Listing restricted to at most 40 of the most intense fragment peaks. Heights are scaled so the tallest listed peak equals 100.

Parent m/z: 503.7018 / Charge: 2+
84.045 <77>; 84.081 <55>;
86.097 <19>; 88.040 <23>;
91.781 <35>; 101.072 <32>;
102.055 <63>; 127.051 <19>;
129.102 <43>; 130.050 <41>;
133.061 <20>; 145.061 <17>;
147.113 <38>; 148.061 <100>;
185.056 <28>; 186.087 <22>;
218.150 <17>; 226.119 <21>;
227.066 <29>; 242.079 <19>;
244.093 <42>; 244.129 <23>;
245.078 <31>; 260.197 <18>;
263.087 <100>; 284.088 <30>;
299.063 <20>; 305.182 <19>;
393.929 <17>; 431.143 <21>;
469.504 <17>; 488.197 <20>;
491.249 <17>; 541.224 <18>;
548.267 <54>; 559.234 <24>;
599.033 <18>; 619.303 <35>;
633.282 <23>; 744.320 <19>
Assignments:
148.061: y1+ +E
263.087: y2+ +D
244.129: b2+ +KD
488.197: b4+ +ED
559.234: b5+ +A
744.320: b7+ +GQ
130.050: y1-H2O+
245.078: y2-H2O+
431.143: y4-NH3+
226.119: b2-H2O+
541.224: b5-H2O+
244.093: int DAG
84.045: immonium E-H2O
84.081: immonium K-NH3
88.040: immonium D
101.072: immonium Q
102.055: immonium E
Top hit: KDEDAGQDE (prob. 0.99)
PTMs: none
Monoisotopic mass: 1005.3887 Da
Mass error: +0.3 ppm
Intensity explained: 55%
Backbone bonds with an ion: 5 of 8
Protein match: S-arrestin (Sag, P20443)
Residues: 395-403
Organism: Mus musculus
Measured neutral mass: 1005.389 Da
Residues the ladder does not order: K1-D2, E3-D4, G6-Q7

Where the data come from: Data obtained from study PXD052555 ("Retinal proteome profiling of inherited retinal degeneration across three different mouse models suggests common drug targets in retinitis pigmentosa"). Species: Mus musculus. Retinal proteomes of inherited retinal degeneration mouse models were compared with age- and sex-matched wild-type mice to find shared disease pathways and possible drug targets in retinitis pigmentosa. This set holds the rd10 cohort reared in darkness to postnatal day 28, then moved to cyclic light and sampled at postnatal day 38, with 6 rd10 and 6 wild-type retinas analysed by data-dependent acquisition. The sample: material: retina; genotype: wild type; health: healthy; time: postnatal day 38; setting: dark rearing to postnatal day 28, then cyclic light rearing for 9 days; sex: female. Enzymatic digestion was performed using trypsin. Instrument: Q Exactive, HCD.